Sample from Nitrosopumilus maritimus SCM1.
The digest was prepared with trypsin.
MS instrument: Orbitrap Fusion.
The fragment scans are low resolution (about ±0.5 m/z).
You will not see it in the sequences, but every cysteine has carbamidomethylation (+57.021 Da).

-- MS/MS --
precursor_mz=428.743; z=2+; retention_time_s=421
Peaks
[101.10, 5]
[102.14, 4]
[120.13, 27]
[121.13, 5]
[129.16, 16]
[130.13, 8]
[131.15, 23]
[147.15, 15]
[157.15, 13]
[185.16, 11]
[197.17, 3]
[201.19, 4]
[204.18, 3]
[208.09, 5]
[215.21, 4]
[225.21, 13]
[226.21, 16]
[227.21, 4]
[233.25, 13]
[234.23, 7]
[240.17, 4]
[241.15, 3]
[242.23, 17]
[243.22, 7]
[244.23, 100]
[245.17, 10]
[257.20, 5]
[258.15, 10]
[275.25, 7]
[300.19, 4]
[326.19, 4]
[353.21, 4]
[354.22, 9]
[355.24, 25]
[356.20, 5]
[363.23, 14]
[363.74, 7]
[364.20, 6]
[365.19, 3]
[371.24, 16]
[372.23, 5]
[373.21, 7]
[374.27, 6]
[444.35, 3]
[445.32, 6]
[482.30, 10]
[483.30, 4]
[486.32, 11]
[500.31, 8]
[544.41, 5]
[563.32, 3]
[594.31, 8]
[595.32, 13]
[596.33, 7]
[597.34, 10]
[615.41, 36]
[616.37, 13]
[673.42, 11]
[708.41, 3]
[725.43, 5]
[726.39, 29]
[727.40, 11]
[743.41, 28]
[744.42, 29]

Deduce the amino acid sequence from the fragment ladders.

The precursor is at m/z 428.743, its charge is 2+, and its neutral mass is 855.471 Da.

y ladder as read from the C-terminus, with water plus a proton (19.018) as the base:
y1 147.15: +128.13 = K/Q
y2 244.23: +97.08 = P
y3 373.21: +128.98 = E
y4 486.32: +113.11 = L/I
y5 615.41: +129.09 = E
y6 743.41: +128.00 = K/Q
From the last y ion up to MH+: 113.07 = L/I

b ladder, starting at 1.007 for a proton, read from the N-terminus:
b2 242.23: +241.22 = maybe K/Q + L/I; order not shown
b3 371.24: +129.01 = E

IQEIEPK, calculated mass 855.470 Da, is the peptide that was matched. The masses do not tell L from I or K from Q, so that choice is not read from the ladders.

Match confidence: 0.99
Ion assignments: y2 244.23; y5 615.41; y6-NH3 726.39; y6 743.41; y3-H2O 355.24; b2 242.23; b3 371.24; y2-H2O 226.21; y1-H2O 129.16; y1 147.15; b2-NH3 225.21; y5 13C 616.37; b5-H2O 595.32; y4 486.32; y6-NH3 13C 727.40; y5-H2O 597.34; b3-NH3 354.22; y3 373.21; y6-H2O 725.43; b3-H2O 353.21